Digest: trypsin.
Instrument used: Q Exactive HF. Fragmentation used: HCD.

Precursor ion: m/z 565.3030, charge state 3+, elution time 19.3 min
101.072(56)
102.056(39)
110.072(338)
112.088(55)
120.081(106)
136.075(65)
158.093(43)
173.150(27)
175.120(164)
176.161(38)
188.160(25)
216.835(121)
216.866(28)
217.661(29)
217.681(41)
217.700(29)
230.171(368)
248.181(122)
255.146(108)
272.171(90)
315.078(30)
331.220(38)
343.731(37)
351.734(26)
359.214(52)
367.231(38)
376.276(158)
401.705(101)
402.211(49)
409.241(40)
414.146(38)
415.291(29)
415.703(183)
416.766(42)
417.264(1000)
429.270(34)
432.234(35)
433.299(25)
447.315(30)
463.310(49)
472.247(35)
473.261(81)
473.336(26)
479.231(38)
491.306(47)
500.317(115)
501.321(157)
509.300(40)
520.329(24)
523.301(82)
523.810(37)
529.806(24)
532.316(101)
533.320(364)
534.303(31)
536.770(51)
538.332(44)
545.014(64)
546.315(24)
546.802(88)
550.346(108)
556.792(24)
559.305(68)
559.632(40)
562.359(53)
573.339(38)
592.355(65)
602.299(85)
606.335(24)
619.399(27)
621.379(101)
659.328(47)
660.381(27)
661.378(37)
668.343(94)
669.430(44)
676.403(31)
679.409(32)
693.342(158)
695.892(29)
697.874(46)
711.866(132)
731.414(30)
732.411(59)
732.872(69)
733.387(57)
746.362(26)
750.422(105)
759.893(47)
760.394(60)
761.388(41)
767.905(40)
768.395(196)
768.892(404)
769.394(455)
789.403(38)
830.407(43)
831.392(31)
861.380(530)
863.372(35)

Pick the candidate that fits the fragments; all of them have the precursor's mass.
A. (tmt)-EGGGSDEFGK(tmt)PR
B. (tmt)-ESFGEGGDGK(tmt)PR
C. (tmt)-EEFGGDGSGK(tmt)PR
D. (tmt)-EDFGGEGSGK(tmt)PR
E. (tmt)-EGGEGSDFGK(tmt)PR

Option E, (tmt)-EGGEGSDFGK(tmt)PR. Per candidate, the matched b and y ions number 10 for A, 7 for B, 8 for C, 7 for D and 14 for E.

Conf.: 99%
Ion assignments:
m/z 102.056: imm E
m/z 112.088: imm R-NH3
m/z 120.081: imm F
m/z 158.093: y1-NH3+
m/z 175.120: y1+
m/z 230.171: whole tag
m/z 255.146: y2-NH3+
m/z 272.171: y2+
m/z 331.220: a1+
m/z 343.731: y4++
m/z 359.214: b1+
m/z 417.264: y5++
m/z 473.261: b3+
m/z 546.802: y8++
m/z 559.305: prec-H2O+++
m/z 559.632: prec-NH3+++
m/z 562.359: int. FGK(tmt)
m/z 602.299: b4+
m/z 659.328: b5+
m/z 668.343: y11++
m/z 669.430: y4-NH3+
m/z 711.866: b10++
m/z 746.362: b6+
m/z 760.394: b11++
m/z 861.380: b7+